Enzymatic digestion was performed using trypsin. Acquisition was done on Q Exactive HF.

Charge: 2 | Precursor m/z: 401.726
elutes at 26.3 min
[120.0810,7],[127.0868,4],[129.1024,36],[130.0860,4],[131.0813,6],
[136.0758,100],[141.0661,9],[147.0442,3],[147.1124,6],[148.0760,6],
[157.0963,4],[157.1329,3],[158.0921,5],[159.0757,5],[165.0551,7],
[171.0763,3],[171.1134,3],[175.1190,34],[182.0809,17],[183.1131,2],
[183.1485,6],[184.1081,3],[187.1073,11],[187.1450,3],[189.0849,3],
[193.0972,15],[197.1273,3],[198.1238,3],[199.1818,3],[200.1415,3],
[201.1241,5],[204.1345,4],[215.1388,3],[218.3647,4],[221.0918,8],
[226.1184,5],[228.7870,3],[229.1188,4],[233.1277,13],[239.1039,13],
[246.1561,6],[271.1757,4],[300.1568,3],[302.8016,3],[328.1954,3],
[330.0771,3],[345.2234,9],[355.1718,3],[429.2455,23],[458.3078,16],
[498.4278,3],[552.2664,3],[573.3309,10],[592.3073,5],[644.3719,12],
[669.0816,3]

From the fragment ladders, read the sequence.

The uncharged mass of the precursor at m/z 401.726 (2+) is 801.437 Da.

Reading the y ions from the C-terminus, with water plus a proton (19.018) as the start:
y1 175.1190: +156.1012 = R
y2 246.1561: +71.0371 = A
y3 345.2234: +99.0673 = V
y4 458.3078: +113.0844 = L/I
y5 573.3309: +115.0231 = D
y6 644.3719: +71.0410 = A
From the last y ion to the intact peptide (MH+): 158.07 = maybe A + S, or G + T; order not shown

Combined: [gap 158.07]ADLVAR. These steps give only the mass of each gap. Read L as L or I.

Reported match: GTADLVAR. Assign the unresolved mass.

158.07 = GT (calculated 158.069)
Peptide mass: 801.434 Da (calculated).

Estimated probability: 99%
Fragment assignments:
- y(1), 175.1190
- y(2), 246.1561
- y(3), 345.2234
- y(4), 458.3078
- y(5), 573.3309
- y(6), 644.3719
- b(2), 159.0757
- y(1)-NH3, 158.0921
- y(3)-NH3, 328.1954
- b(2)-H2O, 141.0661
- a(2), 131.0813
- internal-ADL, 300.1568